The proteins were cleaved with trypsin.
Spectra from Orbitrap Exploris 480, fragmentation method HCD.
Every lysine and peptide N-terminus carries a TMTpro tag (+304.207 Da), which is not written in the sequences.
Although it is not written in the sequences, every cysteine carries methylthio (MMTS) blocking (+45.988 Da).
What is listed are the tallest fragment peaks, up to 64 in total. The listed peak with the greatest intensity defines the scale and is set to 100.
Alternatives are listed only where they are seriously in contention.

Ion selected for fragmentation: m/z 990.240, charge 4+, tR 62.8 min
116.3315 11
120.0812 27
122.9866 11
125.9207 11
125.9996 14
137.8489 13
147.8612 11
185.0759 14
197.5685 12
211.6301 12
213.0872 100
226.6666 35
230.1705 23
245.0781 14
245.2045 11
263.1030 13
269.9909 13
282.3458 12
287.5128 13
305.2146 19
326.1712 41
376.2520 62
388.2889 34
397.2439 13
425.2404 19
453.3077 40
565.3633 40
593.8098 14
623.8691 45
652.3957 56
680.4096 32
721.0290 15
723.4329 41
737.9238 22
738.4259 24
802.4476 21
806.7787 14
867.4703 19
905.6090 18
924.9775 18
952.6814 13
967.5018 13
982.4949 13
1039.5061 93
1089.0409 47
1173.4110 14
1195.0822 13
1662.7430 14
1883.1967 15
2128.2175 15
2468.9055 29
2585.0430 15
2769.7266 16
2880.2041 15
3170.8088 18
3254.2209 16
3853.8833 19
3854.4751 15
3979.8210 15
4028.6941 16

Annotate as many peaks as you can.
{"y2 +KN": 565.3633, "y3 +S": 652.3957, "y4 +A": 723.4329, "y6 +DE": 967.5018, "b1 +A": 376.2520, "b3 +PK": 905.6090, "b3²⁺": 453.3077, "b6²⁺ +PED": 623.8691, "b7²⁺ +I": 680.4096, "b8²⁺ +D": 737.9238, "b9²⁺ +E": 802.4476, "b13²⁺": 1039.5061, "b14²⁺ +V": 1089.0409, "b16²⁺ +PD": 1195.0822, "internal PD": 213.0872, "internal ED": 245.0781, "internal FD": 263.1030, "internal PDL": 326.1712, "internal VPDL": 425.2404, "immonium F": 120.0812, "intact tag": 305.2146, "b8²⁺ M+1": 738.4259}

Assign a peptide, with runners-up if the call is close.
APKPEDIDEEDDDVPDLVENFDEASKN (99%)

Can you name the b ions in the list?
b1, b3, b6, b7, b8, b9, b13, b14 and b16.

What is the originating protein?
Transcription factor BTF3 homolog 4 (BTF3L4, Q96K17), residues 129 to 155.